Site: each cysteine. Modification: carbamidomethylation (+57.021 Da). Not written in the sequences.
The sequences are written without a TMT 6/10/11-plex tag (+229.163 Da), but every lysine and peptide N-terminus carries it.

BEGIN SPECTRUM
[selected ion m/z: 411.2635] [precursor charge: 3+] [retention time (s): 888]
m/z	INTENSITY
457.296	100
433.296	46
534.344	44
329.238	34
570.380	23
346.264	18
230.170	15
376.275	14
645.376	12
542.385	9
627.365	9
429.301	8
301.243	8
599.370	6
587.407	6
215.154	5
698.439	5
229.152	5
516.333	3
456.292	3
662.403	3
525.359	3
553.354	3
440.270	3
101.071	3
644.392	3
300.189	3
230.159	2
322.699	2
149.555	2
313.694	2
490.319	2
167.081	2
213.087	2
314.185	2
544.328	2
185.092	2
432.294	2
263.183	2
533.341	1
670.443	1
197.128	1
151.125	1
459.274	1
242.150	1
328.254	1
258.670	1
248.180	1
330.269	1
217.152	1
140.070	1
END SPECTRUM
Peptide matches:
1. VQLQTGK (confidence 99%)
Mods: only the fixed ones
Elemental formula: C49[13C]8H100N12[15N]2O15
Precursor error: -1.2 ppm
Cleavages seen: 6 of 6
Protein: Putative mitochondrial 2-oxodicarboxylate carrier protein (CTHT_0042330, G0SAH7)
Precursor neutral mass: 1230.769 Da
Order taken from the database: none
Interpreted peaks: 376.275 (y1); 433.296 (y2); 217.152 (y2(2+)); 534.344 (y3); 662.403 (y4); 329.238 (b1); 457.296 (b2); 570.380 (b3); 698.439 (b4); 516.333 (y3-H2O); 258.670 (y3-H2O(2+)); 644.392 (y4-H2O); 645.376 (y4-NH3); 322.699 (y4-H2O(2+)); 440.270 (b2-NH3); 553.354 (b3-NH3); 301.243 (a1); 429.301 (a2); 542.385 (a3); 670.443 (a4); 242.150 (internal QL); 101.071 (Q immonium); 230.170 (intact tag)

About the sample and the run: Taxonomy: Thermochaetoides thermophila. The sample: strain: CGMCC 3.17990; material: mycelium; medium: CCM medium; time: 3 days growth; temperature: 30, 50 and 55 °C mixed in one TMT set; fraction: 1. Protein digestion was performed with trypsin. Measured on Q Exactive Plus (HCD).